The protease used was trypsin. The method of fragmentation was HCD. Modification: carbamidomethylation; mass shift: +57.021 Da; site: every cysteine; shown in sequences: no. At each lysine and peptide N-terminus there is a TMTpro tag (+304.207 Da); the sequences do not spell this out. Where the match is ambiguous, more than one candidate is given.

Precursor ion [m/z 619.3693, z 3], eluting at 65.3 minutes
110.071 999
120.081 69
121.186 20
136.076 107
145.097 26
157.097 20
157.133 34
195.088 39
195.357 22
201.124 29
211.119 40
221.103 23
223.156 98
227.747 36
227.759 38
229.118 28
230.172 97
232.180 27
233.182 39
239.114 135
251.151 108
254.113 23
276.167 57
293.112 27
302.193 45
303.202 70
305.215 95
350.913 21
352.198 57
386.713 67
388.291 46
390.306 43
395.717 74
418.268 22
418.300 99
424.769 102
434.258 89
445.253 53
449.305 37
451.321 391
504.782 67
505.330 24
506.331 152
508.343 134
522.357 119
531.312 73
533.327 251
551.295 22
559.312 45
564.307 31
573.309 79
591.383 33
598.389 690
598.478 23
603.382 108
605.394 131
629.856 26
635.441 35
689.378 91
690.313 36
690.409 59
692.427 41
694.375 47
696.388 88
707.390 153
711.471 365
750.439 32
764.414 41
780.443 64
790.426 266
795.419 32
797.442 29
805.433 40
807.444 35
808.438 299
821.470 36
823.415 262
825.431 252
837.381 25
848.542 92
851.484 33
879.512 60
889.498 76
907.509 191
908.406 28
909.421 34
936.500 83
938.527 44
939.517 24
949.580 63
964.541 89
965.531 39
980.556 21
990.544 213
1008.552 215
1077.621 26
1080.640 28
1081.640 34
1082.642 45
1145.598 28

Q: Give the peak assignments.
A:
451.321	y1 +K
598.389	y2 +F
711.471	y3 +L
424.769	y4++ +H
949.580	y5 +T
418.300	b1 +L
533.327	b2 +D
707.390	b4 +SS
808.438	b5 +T
907.509	b6 +V
1008.552	b7 +T
573.309	b8++ +H
629.856	b9++ +L
689.378	b4-H2O
790.426	b5-H2O
889.498	b6-H2O
990.544	b7-H2O
564.307	b8-H2O++
694.375	b10-H2O++
390.306	a1
505.330	a2
780.443	a5
879.512	a6
980.556	a7
201.124	int TV
211.119	int TH-CO
221.103	int TH-H2O
223.156	int HL-CO
239.114	int TH
251.151	int HL
352.198	int THL
110.071	Imm-H
120.081	Imm-F
305.215	tag ion

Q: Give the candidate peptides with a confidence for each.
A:
1. LDSSTVTHLFK	fairly confident